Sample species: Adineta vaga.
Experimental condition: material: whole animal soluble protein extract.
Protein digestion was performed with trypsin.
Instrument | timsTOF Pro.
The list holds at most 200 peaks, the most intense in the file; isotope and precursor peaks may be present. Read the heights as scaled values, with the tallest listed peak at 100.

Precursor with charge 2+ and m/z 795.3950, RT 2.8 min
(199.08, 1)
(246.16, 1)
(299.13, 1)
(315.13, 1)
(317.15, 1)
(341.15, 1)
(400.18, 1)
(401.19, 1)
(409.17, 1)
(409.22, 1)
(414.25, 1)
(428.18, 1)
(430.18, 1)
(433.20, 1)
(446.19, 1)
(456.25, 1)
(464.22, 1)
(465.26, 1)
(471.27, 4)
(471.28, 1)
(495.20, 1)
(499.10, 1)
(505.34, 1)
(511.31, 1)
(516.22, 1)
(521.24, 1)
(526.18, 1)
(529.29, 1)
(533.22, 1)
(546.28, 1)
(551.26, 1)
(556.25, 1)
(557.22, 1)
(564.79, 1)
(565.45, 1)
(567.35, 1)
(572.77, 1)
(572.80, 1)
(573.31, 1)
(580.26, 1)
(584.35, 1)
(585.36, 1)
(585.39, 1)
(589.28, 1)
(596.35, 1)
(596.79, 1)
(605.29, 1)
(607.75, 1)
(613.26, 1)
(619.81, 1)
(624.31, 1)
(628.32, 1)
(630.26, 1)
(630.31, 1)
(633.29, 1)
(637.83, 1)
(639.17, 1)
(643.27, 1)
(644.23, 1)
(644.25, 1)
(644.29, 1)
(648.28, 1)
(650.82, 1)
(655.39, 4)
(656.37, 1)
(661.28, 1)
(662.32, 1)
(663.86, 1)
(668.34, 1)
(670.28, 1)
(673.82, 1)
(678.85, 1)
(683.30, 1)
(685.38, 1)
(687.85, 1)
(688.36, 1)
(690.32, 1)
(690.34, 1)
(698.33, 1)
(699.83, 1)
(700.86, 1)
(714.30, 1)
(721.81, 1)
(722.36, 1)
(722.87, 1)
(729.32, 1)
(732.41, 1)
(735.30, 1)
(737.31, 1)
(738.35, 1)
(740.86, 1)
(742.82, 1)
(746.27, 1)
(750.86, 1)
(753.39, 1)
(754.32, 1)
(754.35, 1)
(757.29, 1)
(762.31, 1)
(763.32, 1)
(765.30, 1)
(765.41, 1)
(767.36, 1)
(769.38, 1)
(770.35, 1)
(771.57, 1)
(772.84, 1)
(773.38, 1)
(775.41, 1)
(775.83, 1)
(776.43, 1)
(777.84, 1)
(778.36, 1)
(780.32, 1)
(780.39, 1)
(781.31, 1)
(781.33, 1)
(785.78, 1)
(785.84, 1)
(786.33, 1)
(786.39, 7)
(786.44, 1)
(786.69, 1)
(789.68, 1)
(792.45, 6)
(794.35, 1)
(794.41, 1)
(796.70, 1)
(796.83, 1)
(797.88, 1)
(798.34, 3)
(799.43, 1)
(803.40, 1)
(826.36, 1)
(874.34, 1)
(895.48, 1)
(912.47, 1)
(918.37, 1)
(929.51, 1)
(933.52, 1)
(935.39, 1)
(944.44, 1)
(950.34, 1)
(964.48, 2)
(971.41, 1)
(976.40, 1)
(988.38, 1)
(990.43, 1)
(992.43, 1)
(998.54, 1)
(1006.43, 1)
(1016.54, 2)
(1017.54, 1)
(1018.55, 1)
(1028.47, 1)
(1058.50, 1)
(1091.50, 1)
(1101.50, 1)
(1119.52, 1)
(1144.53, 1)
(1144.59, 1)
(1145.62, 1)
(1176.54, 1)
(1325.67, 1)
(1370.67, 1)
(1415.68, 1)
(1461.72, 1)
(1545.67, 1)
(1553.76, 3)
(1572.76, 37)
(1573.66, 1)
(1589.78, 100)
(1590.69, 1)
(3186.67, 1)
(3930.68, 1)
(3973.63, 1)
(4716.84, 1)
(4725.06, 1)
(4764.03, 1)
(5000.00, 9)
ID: QSTEQSHHAIGPAAR
How sure: very strong
PTMs: none
Formula: C65H104N24O23
Precursor mass error: +3.0 ppm
Explained intensity: 63%
Cleavages seen: 13 of 14
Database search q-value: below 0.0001
Stretches of unproven order: P12-A13
Ion assignments: 246.16 (y2+), 299.13 (b3-H2O+), 317.15 (b3+), 414.25 (y4+), 428.18 (b4-H2O+), 446.19 (b4+), 465.26 (y9++), 471.27 (y5+), 495.20 (b9-NH3++), 551.26 (b10-H2O++), 556.25 (b5-H2O+), 557.22 (b5-NH3+), 572.80 (y11++), 573.31 (y11++ 13C), 580.26 (b11-NH3++), 584.35 (y6+), 628.32 (y12-H2O++), 633.29 (a6+), 643.27 (b6-H2O+), 644.25 (b6-NH3+), 655.39 (y7+), 661.28 (b6+), 678.85 (y13-H2O++), 687.85 (y13++), 699.83 (b14-NH3++), 722.36 (y14-H2O++), 722.87 (y14-H2O++ 13C), 770.35 (a7+), 775.41 (y8-NH3+), 780.32 (b7-H2O+), 781.31 (b7-NH3+), 786.39 (parent-H2O++), 792.45 (y8+), 798.34 (b7+), 912.47 (y9-NH3+), 918.37 (b8-NH3+), 929.51 (y9+), 935.39 (b8+), 998.54 (y10-H2O+), 1006.43 (b9+), 1016.54 (y10+), 1017.54 (y10+ 13C), 1018.55 (y10+ 13C2), 1101.50 (b10-H2O+), 1119.52 (b10+), 1144.59 (y11+), 1176.54 (b11+), 1415.68 (b14+), 1461.72 (y14+), 1589.78 (parent+)